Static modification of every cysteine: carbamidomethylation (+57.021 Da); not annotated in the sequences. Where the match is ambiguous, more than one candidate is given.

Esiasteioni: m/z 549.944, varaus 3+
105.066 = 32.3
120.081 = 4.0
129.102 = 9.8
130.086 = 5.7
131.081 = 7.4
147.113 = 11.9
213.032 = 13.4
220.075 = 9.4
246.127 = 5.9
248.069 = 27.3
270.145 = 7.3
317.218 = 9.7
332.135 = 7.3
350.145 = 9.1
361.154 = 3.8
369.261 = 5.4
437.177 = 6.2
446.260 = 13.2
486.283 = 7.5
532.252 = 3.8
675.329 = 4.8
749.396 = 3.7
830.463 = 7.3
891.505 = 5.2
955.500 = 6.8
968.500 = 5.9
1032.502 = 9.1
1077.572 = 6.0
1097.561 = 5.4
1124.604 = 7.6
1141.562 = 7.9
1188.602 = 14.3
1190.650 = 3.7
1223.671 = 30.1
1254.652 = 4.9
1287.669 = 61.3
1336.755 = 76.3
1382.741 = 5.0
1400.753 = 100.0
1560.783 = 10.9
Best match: SCLVRPLM(+15.99)NDEGLK (confidence 99%)
Mods: oxidation on M8
Cleavages seen: 9 of 13
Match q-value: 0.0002
Measured neutral mass: 1646.810 Da
Assigned peaks:
105.066 = 32.3 <unassigned>
120.081 = 4.0 <unassigned>
129.102 = 9.8 <y1-H2O>
130.086 = 5.7 <y1-NH3>
131.081 = 7.4 <unassigned>
147.113 = 11.9 <y1>
213.032 = 13.4 <unassigned>
220.075 = 9.4 <a2>
246.127 = 5.9 <unassigned>
248.069 = 27.3 <b2>
270.145 = 7.3 <unassigned>
317.218 = 9.7 <y3>
332.135 = 7.3 <unassigned>
350.145 = 9.1 <unassigned>
361.154 = 3.8 <b3>
369.261 = 5.4 <internal LVR>
437.177 = 6.2 <unassigned>
446.260 = 13.2 <y4>
486.283 = 7.5 <unassigned>
532.252 = 3.8 <unassigned>
675.329 = 4.8 <y6>
749.396 = 3.7 <unassigned>
830.463 = 7.3 <unassigned>
891.505 = 5.2 <unassigned>
955.500 = 6.8 <unassigned>
968.500 = 5.9 <y9-CH4SO>
1032.502 = 9.1 <y9>
1077.572 = 6.0 <unassigned>
1097.561 = 5.4 <unassigned>
1124.604 = 7.6 <y10-CH4SO>
1141.562 = 7.9 <unassigned>
1188.602 = 14.3 <y10>
1190.650 = 3.7 <unassigned>
1223.671 = 30.1 <y11-CH4SO>
1254.652 = 4.9 <unassigned>
1287.669 = 61.3 <y11>
1336.755 = 76.3 <y12-CH4SO>
1382.741 = 5.0 <y12-H2O>
1400.753 = 100.0 <y12>
1560.783 = 10.9 <y13>

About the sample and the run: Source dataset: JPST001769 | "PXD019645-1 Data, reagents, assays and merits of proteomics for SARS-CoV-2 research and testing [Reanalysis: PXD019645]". The proteins had been digested by trypsin. Instrument of acquisition: Orbitrap Fusion Lumos.